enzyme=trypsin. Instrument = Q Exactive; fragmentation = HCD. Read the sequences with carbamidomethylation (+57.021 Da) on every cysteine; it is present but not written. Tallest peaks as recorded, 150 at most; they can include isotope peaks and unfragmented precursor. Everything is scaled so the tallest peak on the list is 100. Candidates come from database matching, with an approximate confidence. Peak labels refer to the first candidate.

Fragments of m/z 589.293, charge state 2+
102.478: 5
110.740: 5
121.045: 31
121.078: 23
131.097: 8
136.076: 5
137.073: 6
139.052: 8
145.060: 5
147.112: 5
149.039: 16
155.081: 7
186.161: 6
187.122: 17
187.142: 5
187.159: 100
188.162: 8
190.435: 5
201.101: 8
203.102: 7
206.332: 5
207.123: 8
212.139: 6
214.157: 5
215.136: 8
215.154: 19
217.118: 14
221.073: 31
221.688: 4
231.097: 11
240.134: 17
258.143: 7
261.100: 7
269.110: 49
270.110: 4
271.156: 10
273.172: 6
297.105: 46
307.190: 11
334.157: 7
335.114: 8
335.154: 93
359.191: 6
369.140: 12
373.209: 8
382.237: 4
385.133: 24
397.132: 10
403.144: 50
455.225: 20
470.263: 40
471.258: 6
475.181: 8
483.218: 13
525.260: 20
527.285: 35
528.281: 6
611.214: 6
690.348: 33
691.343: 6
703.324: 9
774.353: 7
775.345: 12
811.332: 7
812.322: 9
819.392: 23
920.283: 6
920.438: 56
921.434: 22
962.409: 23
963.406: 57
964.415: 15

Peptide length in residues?
Number of residues: 11.

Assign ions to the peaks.
  147.112 y1 +K
  373.209 y3 +PE
  470.263 y4 +P
  527.285 y5 +G
  690.348 y6 +Y
  819.392 y7 +E
  920.438 y8 +T
  145.060 b2 +GS
  258.143 b3 +I
  359.191 b4 +T
  240.134 b3-H2O
  136.076 imm Y
  921.434 y8 iso1

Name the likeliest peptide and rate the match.
GSITEYGPPEK
P(correct): 0.99
Alternatives: none in contention